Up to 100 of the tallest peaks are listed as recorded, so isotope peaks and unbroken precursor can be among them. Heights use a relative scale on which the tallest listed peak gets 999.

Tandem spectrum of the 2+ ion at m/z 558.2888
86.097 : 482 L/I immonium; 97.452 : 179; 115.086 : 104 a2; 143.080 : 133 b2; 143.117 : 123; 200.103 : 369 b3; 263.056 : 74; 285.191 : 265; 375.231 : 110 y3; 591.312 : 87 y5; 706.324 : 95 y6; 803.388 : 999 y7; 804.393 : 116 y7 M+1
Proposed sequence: AAGLPDTDSLR - 99%
Formula: C46H78N14O18
Share of listed intensity explained: 80%
Bond coverage: 6 of 10
Source protein: Uncharacterized protein (CHLRE_11g475050v5, A0A2K3D898)
Position in protein: 780-790
Taxon: Chlamydomonas reinhardtii
Neutral mass: 1114.563 Da

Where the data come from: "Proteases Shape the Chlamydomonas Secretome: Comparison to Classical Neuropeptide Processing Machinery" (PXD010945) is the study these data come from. The material is from Chlamydomonas reinhardtii. Recorded for this sample: material: soluble secretome of mating gametes; extract: SDS-PAGE gel slice, tryptic digest. The proteins underwent trypsin digestion. Run on Orbitrap Fusion.